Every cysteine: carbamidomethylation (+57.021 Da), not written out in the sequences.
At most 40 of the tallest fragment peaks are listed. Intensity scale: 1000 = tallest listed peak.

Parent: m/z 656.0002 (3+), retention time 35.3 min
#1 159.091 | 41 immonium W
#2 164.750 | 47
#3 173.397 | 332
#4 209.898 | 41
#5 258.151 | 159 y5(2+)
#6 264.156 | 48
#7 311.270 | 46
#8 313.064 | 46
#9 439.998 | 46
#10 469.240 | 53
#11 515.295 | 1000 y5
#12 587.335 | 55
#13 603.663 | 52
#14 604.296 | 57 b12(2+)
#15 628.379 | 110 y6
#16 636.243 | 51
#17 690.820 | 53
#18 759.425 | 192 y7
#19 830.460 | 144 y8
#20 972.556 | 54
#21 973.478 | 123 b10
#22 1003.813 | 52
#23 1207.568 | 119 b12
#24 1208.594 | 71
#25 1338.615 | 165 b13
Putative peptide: GKGSGWVTAEYAMLPAATR, probability 90%
Elemental formula: C87H136N24O26S; Theoretical neutral mass: 1964.9778 Da; Error: +0.5 ppm; Backbone bonds with an ion: 5 of 18; Source protein: Ribonuclease PH (rph, A0A0D8FXU6); Residues: 55-73; Observed mass: 1964.979 Da; Residues the ladder does not order: G1-E10, P15-R19

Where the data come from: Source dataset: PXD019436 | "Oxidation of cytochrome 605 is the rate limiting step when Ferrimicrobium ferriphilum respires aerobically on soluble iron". Derived from Ferrimicrobium acidiphilum DSM 19497. Experimental condition: run type: fraction series; strain: DSM 19497; material: cells; fraction: basic reverse phase fraction 04. Digestion: trypsin. The peptide ions were fragmented by HCD; the mass spectrometer was Orbitrap Fusion.